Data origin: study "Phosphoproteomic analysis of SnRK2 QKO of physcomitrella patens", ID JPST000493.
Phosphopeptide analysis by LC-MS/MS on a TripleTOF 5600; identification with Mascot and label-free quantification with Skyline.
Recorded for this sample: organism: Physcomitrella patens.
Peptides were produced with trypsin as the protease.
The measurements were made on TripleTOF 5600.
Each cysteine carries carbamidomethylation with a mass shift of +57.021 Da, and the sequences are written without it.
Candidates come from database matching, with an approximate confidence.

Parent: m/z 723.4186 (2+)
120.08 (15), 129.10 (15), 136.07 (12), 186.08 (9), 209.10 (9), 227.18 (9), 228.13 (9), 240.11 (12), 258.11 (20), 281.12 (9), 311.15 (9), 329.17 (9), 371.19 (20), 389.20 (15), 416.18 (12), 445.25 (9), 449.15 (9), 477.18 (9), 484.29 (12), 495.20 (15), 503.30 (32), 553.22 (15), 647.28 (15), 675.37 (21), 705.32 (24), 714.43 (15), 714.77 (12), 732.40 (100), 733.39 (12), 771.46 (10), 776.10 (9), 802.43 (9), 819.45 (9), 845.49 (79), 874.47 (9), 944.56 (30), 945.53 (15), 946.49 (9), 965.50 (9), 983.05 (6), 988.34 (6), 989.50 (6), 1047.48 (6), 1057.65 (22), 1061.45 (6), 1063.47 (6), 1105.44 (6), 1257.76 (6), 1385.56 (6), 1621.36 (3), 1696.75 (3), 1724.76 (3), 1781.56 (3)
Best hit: STSILVIGATGTLGR
Reliability: almost certain, 99%
Formula: C62H112N18O21 | Monoisotopic mass: 1444.8249 Da | Order not shown by the fragments: S1-T2, S3-I4, A9-T10, G11-R15
Interpreted peaks: y8 at 732.40, y9 at 845.49, y5 at 503.30, y10 at 944.56, y11 at 1057.65, y7 at 675.37, b3-H2O at 258.11, b4-H2O at 371.19, b4 at 389.20, b7 at 714.43, b8 at 771.46, int. IL at 227.18, y13 at 1257.76